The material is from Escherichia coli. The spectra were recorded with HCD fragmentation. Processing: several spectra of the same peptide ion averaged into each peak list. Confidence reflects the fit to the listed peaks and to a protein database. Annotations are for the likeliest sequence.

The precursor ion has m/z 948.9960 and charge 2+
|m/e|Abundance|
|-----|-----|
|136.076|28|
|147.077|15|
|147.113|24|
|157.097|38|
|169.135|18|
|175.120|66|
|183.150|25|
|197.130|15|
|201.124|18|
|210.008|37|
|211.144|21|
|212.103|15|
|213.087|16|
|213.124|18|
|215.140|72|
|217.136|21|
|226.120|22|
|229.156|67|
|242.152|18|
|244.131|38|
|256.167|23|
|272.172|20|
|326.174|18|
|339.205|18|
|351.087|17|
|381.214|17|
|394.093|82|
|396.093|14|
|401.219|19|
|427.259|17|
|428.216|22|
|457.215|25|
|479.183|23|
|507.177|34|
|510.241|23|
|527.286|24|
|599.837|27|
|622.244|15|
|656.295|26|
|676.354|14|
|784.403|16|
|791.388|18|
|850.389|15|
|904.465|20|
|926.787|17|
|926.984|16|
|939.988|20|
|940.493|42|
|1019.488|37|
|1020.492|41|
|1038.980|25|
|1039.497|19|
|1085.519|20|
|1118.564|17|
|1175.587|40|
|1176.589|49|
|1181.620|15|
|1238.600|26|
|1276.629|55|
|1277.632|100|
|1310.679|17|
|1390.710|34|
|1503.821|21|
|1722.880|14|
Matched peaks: 175.120 is y1 +R | 401.219 is y3 +PE | 599.837 is y10++ | 213.087 is b2 +Q[Gln->pyro-Glu]T | 326.174 is b3 +L | 457.215 is b4 +M | 940.493 is b8 | 1722.880 is b15 | 1181.620 is y10-NH3 | 1310.679 is y11-NH3 | 939.988 is parent-H2O++
Proposed sequence: Q[Gln->pyro-Glu]TLMLELQEASRLPER (confidence 90%)
Intensity explained: 16%
Protein's organism: Escherichia coli